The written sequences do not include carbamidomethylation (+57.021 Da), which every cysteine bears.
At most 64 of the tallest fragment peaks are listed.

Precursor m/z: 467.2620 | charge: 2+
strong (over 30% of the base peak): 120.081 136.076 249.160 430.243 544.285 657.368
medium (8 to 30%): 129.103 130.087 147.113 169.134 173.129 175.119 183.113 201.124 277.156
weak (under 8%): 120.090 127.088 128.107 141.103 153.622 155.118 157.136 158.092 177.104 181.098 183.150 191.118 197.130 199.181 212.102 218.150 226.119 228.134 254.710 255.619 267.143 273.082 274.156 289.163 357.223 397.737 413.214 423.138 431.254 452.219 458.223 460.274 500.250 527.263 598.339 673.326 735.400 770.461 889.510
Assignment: YLINPTGR 99%
Modifications: none | Chemical formula: C42H68N12O12 | Share of listed intensity explained: 52% | Bond coverage: 5 of 7 | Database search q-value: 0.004 | Neutral mass: 932.509 Da | Order not fixed by the main ion series: P5-G7
Fragment annotation:
136.08 → immonium Y
158.09 → y1-NH3+
175.12 → y1+
212.10 → int(NP)
228.13 → int(IN)
249.16 → a2+
277.16 → b2+
413.21 → y4-NH3+
430.24 → y4+
527.26 → y5-NH3+
544.29 → y5+
657.37 → y6+
770.46 → y7+

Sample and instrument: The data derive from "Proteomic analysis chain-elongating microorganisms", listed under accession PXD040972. The sample: organism: Clostridium kluyveri-dominated enrichment culture; material: cell pellet; medium: mineral medium. Digestion protease: trypsin. Measured on Q Exactive (HCD).